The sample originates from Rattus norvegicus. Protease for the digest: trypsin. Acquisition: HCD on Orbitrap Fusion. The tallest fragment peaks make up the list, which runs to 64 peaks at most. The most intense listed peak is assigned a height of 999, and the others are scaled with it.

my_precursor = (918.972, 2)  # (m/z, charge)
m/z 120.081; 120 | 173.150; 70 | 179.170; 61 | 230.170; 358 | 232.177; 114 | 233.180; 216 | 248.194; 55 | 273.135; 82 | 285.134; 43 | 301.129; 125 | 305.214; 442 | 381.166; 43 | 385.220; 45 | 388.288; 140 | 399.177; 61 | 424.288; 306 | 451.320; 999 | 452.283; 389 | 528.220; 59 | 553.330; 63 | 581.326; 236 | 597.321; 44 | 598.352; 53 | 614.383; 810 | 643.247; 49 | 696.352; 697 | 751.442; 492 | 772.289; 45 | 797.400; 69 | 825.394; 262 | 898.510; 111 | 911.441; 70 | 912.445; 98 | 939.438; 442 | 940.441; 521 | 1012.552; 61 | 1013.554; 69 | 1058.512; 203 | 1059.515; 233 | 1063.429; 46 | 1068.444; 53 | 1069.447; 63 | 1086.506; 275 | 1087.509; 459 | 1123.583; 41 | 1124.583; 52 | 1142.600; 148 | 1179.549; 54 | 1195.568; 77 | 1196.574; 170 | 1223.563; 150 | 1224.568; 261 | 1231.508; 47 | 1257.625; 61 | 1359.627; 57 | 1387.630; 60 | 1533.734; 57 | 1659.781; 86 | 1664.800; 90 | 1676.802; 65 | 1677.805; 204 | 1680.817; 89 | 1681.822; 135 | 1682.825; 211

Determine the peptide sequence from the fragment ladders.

The precursor at m/z 918.972, charge 2+, has a neutral mass of 1835.929 Da.

We read the y series from the C-terminus, starting from water plus a proton (19.018):
y1 451.320: +432.302 = K(+304.21)
y2 614.383: +163.063 = Y
y3 751.442: +137.059 = H
y4 898.510: +147.068 = F
y5 1012.552: +114.042 = N
MH+ minus the last y ion: 824.38 = a stretch of undetermined residues

b series, read from the N-terminus, beginning at a proton (1.007):
b1 452.283: +451.276 = F with the terminal +304.21
b2 581.326: +129.043 = E
b3 696.352: +115.026 = D
b4 825.394: +129.042 = E
b5 939.438: +114.044 = N
b6 1086.506: +147.068 = F
b7 1223.563: +137.057 = H
Gap between the last b ion and the whole peptide (MH+, less water): 595.36 = a gap that could be K(+304.21) + Y

The peptide that matches is (tmtpro)-FEDENFHYK(tmtpro), with a calculated mass of 1835.934 Da.

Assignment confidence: 99%
Annotation: 451.320 -> y1 | 614.383 -> y2 | 696.352 -> b3 | 940.441 -> b5+i | 751.442 -> y3 | 305.214 -> cleaved tag | 939.438 -> b5 | 452.283 -> b1 | 424.288 -> a1 | 1086.506 -> b6 | 825.394 -> b4 | 581.326 -> b2 | 1059.515 -> a6+i | 1058.512 -> a6 | 1223.563 -> b7 | 301.129 -> HY internal | 120.081 -> F immonium | 898.510 -> y4 | 273.135 -> HY-CO internal | 1195.568 -> a7 | 911.441 -> a5 | 1013.554 -> y5+i | 797.400 -> a4 | 553.330 -> a2 | 1012.552 -> y5 | 399.177 -> NFH internal | 528.220 -> ENFH internal | 1124.583 -> y6-H2O+i | 285.134 -> FH internal | 1123.583 -> y6-H2O